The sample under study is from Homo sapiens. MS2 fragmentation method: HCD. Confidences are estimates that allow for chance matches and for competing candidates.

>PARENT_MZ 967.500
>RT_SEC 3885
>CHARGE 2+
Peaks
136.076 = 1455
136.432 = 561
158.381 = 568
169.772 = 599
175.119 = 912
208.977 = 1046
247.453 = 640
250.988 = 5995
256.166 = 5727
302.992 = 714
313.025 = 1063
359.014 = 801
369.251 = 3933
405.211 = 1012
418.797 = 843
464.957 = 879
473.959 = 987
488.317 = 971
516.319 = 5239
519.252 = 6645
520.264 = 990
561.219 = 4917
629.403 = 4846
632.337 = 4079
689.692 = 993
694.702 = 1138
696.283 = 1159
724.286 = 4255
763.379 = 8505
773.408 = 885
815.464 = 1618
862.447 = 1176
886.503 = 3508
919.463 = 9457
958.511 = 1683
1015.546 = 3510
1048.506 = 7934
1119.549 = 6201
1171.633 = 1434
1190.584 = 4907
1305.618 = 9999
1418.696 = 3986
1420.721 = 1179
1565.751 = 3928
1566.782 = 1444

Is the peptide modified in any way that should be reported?
No reportable modification.

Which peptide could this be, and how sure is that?
GVVLFIDAAEGVMLNTER
ID confidence: 90%

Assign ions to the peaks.
y1 175.119
y3 405.211
y4 519.252
y5 632.337
y6 763.379
y7 862.447
y8 919.463
y9 1048.506
y10 1119.549
y11 1190.584
y12 1305.618
y13 1418.696
y14 1565.751
b3 256.166
b4 369.251
b5 516.319
b6 629.403
b8 815.464
b9 886.503
b10 1015.546
b12 1171.633
parent-H2O++ 958.511

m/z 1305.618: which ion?
m/z 1305.618 corresponds to y12, i.e. the last 12 residues (DAAEGVMLNTER), charge 1+.

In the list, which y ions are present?
y1, y3, y4, y5, y6, y7, y8, y9, y10, y11, y12, y13 and y14.